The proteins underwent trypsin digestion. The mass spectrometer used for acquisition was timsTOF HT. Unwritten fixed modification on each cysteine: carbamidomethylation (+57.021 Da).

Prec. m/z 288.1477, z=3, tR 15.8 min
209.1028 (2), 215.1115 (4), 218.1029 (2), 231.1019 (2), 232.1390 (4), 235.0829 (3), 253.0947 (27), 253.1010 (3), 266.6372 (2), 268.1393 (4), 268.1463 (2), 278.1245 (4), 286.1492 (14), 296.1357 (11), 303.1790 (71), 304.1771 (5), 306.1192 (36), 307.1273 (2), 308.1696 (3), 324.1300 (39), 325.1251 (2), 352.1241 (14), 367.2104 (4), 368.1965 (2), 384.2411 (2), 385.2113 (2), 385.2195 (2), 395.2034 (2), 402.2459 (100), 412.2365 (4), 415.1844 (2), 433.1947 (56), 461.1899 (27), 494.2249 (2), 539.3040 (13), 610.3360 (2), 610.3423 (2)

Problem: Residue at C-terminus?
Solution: Arginine [R].

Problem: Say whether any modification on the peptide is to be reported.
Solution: No.

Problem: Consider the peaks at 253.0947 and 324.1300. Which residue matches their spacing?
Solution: Gap 71.0353: alanine (A), residue mass 71.0371.

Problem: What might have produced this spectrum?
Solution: HDAHVAGR 0.99

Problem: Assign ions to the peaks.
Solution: internal AH 209.1028; y2-NH3 215.1115; b4++ 231.1019; y2 232.1390; b2-H2O 235.0829; b2 253.0947; y3-NH3 286.1492; a3 296.1357; y3 303.1790; b3-H2O 306.1192; internal AHV 308.1696; b3 324.1300; y4-NH3 385.2195; y4 402.2459; a4 433.1947; b4 461.1899; y5 539.3040; y6 610.3423

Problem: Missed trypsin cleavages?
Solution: Missed cleavages: none.

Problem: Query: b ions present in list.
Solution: b2, b3 and b4.

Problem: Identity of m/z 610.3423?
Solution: m/z: 610.3423 | Ion: y6 | Description: the last 6 residues (AHVAGR), charge 1+

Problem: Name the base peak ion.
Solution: That peak, m/z 402.2459, is y4: the last 4 residues (VAGR), charge 1+.